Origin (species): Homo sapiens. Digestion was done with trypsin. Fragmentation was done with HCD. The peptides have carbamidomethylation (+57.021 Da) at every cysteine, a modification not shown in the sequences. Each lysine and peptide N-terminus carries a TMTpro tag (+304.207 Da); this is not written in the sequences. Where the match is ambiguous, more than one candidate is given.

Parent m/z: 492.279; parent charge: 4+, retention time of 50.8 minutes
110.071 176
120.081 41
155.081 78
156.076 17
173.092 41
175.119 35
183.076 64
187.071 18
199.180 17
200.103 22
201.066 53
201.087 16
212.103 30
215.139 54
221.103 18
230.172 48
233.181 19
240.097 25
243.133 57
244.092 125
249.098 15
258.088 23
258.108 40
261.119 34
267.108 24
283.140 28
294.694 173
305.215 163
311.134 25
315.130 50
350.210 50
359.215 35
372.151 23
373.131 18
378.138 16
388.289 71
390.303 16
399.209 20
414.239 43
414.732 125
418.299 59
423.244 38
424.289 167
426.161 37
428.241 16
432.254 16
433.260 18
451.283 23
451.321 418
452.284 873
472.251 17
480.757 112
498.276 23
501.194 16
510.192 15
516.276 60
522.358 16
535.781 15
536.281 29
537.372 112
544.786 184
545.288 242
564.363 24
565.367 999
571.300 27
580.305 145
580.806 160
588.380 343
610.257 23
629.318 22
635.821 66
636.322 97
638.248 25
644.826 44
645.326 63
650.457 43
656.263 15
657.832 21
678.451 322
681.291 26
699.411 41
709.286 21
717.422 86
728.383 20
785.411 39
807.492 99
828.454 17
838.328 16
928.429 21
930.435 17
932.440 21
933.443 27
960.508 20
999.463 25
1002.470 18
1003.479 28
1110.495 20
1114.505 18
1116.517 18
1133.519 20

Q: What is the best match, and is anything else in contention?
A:
  FLLEAGADQEHK (prob. 0.99)

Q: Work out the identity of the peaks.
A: y1 (451.32), y2 (588.38), y2^2 (294.69), y3 (717.42), y3^2 (359.22), y4^2 (423.24), y5 (960.51), y5^2 (480.76), y6^2 (516.28), y7^2 (544.79), y8^2 (580.31), y9^2 (644.83), b1 (452.28), b2 (565.37), b3 (678.45), b4 (807.49), y3-H2O (699.41), y3-H2O^2 (350.21), y4-NH3 (828.45), y4-H2O^2 (414.24), y4-NH3^2 (414.73), y7-H2O^2 (535.78), y8-H2O^2 (571.30), y9-H2O^2 (635.82), a1 (424.29), a2 (537.37), a3 (650.46), internal EA-CO (173.09), internal EA-H2O (183.08), internal AD (187.07), internal AGA (200.10), internal EA (201.09), internal LE-CO (215.14), internal QE-H2O (240.10), internal LE (243.13), internal DQ (244.09), internal EH-H2O (249.10), internal QE (258.11), internal EH (267.11), internal ADQ (315.13), internal GADQ (372.15), internal DQEH (510.19), immonium H (110.07), immonium F (120.08), intact tag (305.22), y7^2 isotope (545.29), y8^2 isotope (580.81), y9-H2O^2 isotope (636.32), y9^2 isotope (645.33)